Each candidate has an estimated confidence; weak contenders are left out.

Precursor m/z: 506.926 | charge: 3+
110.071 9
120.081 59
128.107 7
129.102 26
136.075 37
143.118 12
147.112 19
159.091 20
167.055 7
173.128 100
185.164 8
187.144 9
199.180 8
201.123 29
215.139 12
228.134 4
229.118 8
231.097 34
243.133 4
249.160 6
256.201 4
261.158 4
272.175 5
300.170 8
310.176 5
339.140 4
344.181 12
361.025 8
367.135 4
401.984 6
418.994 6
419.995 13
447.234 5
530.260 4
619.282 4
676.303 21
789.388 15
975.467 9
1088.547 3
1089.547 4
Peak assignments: 147.112 is y1 +K; 310.176 is y2 +Y; 447.234 is y3 +H; 619.282 is y5 +GD; 676.303 is y6 +G; 789.388 is y7 +L; 975.467 is y8 +W; 1088.547 is y9 +L; 201.123 is b2 +SI; 129.102 is y1-H2O; 173.128 is a2; 187.144 is internal IT-CO; 215.139 is internal IT; 228.134 is internal LGG; 231.097 is internal TE; 243.133 is internal EL; 272.175 is internal LW-CO; 300.170 is internal LW; 344.181 is internal ITE; 367.135 is internal GGDH; 530.260 is internal TELW; 110.071 is immonium H; 136.075 is immonium Y; 159.091 is immonium W; 1089.547 is y9 13C
Suggested sequence: SITELWLGGDHYK (99%)
Formula: C70H103N17O21
Backbone bonds with an ion: 9 of 12
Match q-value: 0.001
Neutral mass: 1517.756 Da
Stretches of unproven order: S1-I2, T3-E4, G9-D10

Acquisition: Peptides were generated by digestion with trypsin. The mass spectrometer was Q Exactive HF.